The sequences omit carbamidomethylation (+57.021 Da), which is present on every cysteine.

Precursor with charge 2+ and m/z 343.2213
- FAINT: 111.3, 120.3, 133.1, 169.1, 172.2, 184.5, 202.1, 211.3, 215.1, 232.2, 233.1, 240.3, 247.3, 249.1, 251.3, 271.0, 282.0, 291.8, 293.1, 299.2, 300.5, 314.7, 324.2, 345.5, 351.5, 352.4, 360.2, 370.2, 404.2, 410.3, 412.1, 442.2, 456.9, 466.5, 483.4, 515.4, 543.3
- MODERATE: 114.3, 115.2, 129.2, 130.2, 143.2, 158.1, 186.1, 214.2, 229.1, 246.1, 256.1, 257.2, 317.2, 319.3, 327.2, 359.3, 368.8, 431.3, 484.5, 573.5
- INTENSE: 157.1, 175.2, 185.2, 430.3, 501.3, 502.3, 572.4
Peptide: LAAALAR
Posterior probability: 0.60
Could also be: LAAAIAR, 0.25; AIAALAR, 0.05
Observed mass: 684.428 Da
Fragment assignments for the leading candidate: 157.1 = a2 or y1-18; 175.2 = y1; 185.2 = b2; 229.1 = y2-17; 246.1 = y2; 256.1 = b3; 327.2 = b4; 359.3 = y3; 360.2 = y3 isotope; 430.3 = y4; 431.3 = y4 isotope; 501.3 = y5; 502.3 = y5 isotope; 572.4 = y6; 573.5 = y6 isotope

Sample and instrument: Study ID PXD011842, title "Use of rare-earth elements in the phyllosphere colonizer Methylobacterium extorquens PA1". The sample was prepared from Methylorubrum extorquens PA1. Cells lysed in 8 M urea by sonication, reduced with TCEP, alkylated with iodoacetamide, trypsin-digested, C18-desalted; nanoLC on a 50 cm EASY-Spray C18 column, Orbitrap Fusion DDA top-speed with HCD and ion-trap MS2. Sample details: strain: PA1; material: bacterial cells. The digesting enzyme was trypsin. Fragment spectra were generated by HCD and measured on Orbitrap Fusion. The fragment scans are low resolution (about ±0.5 m/z).